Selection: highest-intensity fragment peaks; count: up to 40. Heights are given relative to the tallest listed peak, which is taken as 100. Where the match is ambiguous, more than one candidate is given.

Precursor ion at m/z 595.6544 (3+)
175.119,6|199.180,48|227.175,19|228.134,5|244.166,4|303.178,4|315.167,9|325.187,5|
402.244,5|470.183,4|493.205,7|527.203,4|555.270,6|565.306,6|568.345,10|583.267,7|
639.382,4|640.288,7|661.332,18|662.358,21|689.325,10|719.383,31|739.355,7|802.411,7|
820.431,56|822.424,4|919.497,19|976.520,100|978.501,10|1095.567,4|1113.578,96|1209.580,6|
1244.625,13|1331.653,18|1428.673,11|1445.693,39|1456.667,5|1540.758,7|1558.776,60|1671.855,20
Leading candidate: LLINSMHGVTGPYVQR [0.99]
Mods: none; Molecular formula: C79H129N23O22S; Mass error: +0.6 ppm; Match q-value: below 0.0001; Protein match: phosphoglucomutase (alpha-D-glucose-1,6-bisphosphate-dependent) (g.40276, A0A1B6GLN0); Location: 220-235
Marked peaks: 175.119: y1, 303.178: y2, 402.244: y3, 565.306: y4, 662.358: y5, 719.383: y6, 820.431: y7, 919.497: y8, 976.520: y9, 1113.578: y10, 1244.625: y11, 1331.653: y12, 1445.693: y13, 1558.776: y14, 1671.855: y15, 227.175: b2, 802.411: y7-H2O, 1095.567: y10-H2O, 1428.673: y13-NH3, 1540.758: y14-H2O, 199.180: a2, 228.134: IN internal, 315.167: INS internal, 470.183: NSMH internal

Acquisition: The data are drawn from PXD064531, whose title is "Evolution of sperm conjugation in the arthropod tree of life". Recorded for this sample: organism: Cuerna striata; material: spermatostyles (pooled from several males); extract: SDS-PAGE gel slice, in-gel tryptic digest; fraction: gel slice 3. Proteolytic enzyme: trypsin. Data acquired on Orbitrap Fusion Lumos.